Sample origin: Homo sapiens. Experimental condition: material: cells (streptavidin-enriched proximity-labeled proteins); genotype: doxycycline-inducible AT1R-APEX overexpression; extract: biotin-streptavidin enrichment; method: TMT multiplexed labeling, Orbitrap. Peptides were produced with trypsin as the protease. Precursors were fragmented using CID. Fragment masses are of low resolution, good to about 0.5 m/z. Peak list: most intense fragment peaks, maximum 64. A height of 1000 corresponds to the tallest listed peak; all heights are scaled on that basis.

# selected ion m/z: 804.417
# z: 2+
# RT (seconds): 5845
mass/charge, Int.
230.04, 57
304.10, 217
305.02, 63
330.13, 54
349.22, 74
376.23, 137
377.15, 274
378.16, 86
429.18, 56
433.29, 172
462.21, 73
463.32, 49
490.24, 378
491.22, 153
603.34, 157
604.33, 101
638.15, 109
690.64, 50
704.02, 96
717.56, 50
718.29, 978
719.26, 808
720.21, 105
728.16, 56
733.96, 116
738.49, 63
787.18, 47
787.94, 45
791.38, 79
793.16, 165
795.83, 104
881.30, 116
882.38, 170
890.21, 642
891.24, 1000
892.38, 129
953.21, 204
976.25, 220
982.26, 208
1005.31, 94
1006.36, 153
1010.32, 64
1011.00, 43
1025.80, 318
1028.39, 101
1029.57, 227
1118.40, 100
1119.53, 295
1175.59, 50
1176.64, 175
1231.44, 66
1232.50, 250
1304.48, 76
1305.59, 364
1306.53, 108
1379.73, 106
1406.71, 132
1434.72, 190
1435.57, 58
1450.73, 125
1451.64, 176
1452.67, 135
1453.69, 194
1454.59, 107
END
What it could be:
1. [TMT6plex]-FILDYFFEER - confident, 99%
Cleavages seen: 8 of 9
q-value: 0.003
Observed mass: 1606.819 Da
Peak identities:
* 718.29 = b4
* 890.21 = y6
* 490.24 = b2
* 377.15 = b1
* 304.10 = y2
* 433.29 = y3
* 603.34 = b3
* 491.22 = b2+i
* 881.30 = b5
* 1028.39 = b6
* 1118.40 = y8
* 1005.31 = y7
* 378.16 = b1+i
* 1304.48 = b8
* 349.22 = a1
* 462.21 = a2
* 1231.44 = y9
* 1175.59 = b7